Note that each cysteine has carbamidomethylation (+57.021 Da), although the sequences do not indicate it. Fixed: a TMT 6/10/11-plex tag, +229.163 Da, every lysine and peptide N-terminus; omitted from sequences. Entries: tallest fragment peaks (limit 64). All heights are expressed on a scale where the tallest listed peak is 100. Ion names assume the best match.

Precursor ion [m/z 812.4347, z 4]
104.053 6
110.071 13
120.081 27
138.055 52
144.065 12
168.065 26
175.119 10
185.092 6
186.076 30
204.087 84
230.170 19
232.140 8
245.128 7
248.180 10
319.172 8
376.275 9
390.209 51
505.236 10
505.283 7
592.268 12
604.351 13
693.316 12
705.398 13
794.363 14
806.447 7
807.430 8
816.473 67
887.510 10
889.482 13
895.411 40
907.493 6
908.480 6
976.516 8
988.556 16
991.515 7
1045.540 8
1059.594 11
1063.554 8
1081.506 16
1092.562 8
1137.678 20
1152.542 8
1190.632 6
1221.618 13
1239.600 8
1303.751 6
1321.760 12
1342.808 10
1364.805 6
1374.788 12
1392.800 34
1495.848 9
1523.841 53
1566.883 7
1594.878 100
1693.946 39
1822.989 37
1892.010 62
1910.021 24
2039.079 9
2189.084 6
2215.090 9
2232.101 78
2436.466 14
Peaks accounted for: 104.053 = M immonium | 110.071 = H immonium | 120.081 = F immonium | 175.119 = y1 | 185.092 = int PS | 230.170 = intact tag | 232.140 = y2 | 245.128 = int PF | 816.473 = y7 | 887.510 = y8 | 988.556 = y9 | 1059.594 = y10 | 1137.678 = b6 | 1190.632 = y11 | 1303.751 = b8-H2O | 1321.760 = b8 | 1364.805 = a9 | 1374.788 = b9-H2O | 1392.800 = b9 | 1495.848 = a10 | 1523.841 = b10 | 1566.883 = a11 | 1594.878 = b11 | 1693.946 = b12 | 1822.989 = b13 | 1892.010 = b14-H2O | 1910.021 = b14 | 2039.079 = b15-H2O
Plausible peptides:
- EIGHKNPSAMAVESFMATAPFVQIGR, near certain, 99%
Modifications: only the fixed ones
Chemical formula: C139[13C]8H234N36[15N]2O40S2
Species: Homo sapiens
Measured neutral mass: 3245.710 Da
Residues whose order the peaks leave open: E1-N6, P7-S8, P20-I24

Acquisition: Organism of origin: Homo sapiens. Sample details: material: esophageal biopsy; multiplexed: Barrett's esophagus, paired adjacent normal and non-Barrett's control biopsies. Digestion of the proteins employed trypsin. The mass spectrometer was Q Exactive HF-X. The peak lists were processed by MaxQuant, which moves fragments of known charge to their 1+ m/z.